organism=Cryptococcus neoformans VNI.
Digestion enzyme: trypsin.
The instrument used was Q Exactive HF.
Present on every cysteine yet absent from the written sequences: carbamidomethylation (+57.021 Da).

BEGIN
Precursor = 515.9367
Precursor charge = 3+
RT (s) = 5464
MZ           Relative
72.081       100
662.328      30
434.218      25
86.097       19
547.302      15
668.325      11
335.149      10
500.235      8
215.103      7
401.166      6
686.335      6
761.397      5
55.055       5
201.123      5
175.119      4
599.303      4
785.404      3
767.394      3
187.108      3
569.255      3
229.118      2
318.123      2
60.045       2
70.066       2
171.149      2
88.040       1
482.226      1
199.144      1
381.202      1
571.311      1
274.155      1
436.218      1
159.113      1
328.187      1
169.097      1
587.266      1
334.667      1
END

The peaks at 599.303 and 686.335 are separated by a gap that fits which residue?
The spacing comes out at 87.032. That corresponds to serine (S), residue mass 87.032.

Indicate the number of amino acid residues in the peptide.
14 residues.

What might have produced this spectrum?
VPTSDVSVVDLVCR, 99%

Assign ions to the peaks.
60.045 is immonium S | 70.066 is immonium P | 72.081 is immonium V | 86.097 is immonium L/I | 88.040 is immonium D | 159.113 is int VS-CO | 169.097 is int VS-H2O | 171.149 is int VV-CO | 175.119 is y1 | 187.108 is int VS | 199.144 is int VV | 201.123 is int DL-CO | 215.103 is int DV | 229.118 is int DL | 274.155 is y4++ | 318.123 is y2-NH3 | 328.187 is int VDL | 335.149 is y2 | 381.202 is y6++ | 401.166 is int PTSD | 434.218 is y3 | 482.226 is b5-H2O | 500.235 is b5 | 547.302 is y4 | 571.311 is a6 | 587.266 is int PTSDVS | 599.303 is b6 | 662.328 is y5 | 668.325 is b7-H2O | 686.335 is b7 | 761.397 is y6 | 767.394 is b8-H2O | 785.404 is b8

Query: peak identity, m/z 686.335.
m/z 686.335 is b7: the first 7 residues (VPTSDVS), charge 1+.

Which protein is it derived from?
Glyceraldehyde-3-phosphate dehydrogenase (CNAG_06699, J9VRH1), residues 234 to 247.

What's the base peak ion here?
m/z 72.081: immonium V, the immonium ion of valine.